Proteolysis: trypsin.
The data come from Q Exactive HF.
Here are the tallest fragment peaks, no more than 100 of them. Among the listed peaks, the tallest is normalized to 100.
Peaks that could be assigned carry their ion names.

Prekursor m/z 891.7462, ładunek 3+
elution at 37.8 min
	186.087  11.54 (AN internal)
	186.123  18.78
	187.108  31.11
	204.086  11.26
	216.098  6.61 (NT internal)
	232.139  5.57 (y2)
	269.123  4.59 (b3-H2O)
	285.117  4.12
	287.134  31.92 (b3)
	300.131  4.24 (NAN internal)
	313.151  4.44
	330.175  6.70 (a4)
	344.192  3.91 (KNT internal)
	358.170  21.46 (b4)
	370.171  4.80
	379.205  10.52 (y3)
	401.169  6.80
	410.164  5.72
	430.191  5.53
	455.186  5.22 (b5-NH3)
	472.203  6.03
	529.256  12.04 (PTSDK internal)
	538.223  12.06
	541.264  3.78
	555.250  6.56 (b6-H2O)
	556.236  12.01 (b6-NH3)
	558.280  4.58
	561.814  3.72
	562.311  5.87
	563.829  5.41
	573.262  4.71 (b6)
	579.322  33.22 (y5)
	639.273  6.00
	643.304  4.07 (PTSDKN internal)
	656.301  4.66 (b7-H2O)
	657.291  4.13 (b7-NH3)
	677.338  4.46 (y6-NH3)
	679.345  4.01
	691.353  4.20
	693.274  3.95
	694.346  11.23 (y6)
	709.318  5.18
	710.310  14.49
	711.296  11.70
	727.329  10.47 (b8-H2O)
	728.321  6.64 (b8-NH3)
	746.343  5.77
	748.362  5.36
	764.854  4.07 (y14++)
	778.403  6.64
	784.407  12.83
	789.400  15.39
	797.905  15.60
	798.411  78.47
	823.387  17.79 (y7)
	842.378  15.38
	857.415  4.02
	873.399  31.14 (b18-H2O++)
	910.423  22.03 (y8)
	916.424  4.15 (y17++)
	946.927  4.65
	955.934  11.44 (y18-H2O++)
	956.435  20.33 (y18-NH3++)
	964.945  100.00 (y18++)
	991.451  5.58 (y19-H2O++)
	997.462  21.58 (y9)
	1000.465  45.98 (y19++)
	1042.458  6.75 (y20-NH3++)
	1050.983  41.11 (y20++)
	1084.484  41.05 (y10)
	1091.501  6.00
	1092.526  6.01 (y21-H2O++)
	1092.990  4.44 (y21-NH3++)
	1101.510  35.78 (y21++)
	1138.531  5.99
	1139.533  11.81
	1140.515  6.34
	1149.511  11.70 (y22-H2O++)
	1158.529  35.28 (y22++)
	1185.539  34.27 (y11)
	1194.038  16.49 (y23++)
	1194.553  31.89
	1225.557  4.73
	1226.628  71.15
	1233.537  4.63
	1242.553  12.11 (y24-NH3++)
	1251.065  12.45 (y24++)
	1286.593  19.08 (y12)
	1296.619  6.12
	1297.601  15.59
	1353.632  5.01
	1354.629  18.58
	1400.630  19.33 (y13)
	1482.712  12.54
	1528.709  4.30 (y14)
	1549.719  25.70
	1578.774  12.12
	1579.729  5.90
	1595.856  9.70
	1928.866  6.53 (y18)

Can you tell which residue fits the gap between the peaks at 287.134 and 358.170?
A residue mass of 71.037, that of alanine (A), matches the observed gap of 71.036.

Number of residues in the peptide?
Its length is 26 residues.

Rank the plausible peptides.
#1 TANANTTAPTSDKNTTSSSEDSLFGR: 99%

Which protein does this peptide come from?
BTB domain-containing protein (A0A7M7Q8P1), residues 89 to 114.

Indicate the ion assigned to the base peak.
The peak at m/z 964.945 belongs to y18++, i.e. the last 18 residues (PTSDKNTTSSSEDSLFGR), charge 2+.